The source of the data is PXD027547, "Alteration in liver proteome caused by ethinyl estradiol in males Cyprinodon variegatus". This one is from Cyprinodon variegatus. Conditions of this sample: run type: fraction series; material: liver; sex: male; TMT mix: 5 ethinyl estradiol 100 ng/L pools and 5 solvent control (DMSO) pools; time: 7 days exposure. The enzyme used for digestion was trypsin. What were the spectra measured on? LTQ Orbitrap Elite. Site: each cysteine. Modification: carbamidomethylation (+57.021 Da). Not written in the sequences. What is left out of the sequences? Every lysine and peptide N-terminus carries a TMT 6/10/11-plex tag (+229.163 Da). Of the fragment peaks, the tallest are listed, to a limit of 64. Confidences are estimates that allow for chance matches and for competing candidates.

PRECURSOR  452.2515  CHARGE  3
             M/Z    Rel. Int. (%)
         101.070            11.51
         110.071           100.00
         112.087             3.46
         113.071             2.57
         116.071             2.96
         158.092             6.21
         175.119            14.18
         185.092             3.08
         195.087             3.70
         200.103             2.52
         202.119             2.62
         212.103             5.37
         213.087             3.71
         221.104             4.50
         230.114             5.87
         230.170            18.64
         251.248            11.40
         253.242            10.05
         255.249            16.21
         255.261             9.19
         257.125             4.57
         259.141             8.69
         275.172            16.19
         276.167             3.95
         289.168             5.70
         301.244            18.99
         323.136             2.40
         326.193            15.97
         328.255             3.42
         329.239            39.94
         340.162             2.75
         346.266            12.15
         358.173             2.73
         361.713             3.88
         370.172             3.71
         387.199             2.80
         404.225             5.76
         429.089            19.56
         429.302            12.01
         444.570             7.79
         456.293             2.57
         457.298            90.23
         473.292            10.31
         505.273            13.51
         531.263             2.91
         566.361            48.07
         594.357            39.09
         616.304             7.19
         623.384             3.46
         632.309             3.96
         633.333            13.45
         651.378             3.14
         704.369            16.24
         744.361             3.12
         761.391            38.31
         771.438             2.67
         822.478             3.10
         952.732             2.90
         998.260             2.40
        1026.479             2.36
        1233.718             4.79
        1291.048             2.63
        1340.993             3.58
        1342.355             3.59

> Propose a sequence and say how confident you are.
1. VQHGAQTQTR, 0.99

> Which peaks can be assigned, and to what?
101.070 imm Q, 110.071 imm H, 112.087 imm R-NH3, 158.092 y_1-NH3+, 175.119 y_1+, 195.087 int HG, 200.103 int AQ, 202.119 int QT-CO, 212.103 int QT-H2O, 230.114 int QT, 230.170 tag ion, 257.125 int GAQ, 259.141 y_2-NH3+, 276.167 y_2+, 289.168 b_3-NH3++, 301.244 a_1+, 326.193 b_4++, 329.239 b_1+, 340.162 int QTQ-H2O, 358.173 int QTQ, 361.713 b_5++, 387.199 y_3-NH3+, 404.225 y_3+, 429.302 a_2+, 457.298 b_2+, 505.273 y_4+, 566.361 a_3+, 594.357 b_3+, 616.304 y_5-NH3+, 623.384 a_4+, 633.333 y_5+, 651.378 b_4+, 704.369 y_6+, 744.361 y_7-NH3+, 761.391 y_7+

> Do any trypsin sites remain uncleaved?
Zero.

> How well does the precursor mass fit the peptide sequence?
Compared with the calculated m/z (452.2511), the error amounts to +0.8 ppm.

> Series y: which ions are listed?
y1, y2, y3, y4, y5, y6 and y7.

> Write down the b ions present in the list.
b1, b2, b3, b4 and b5.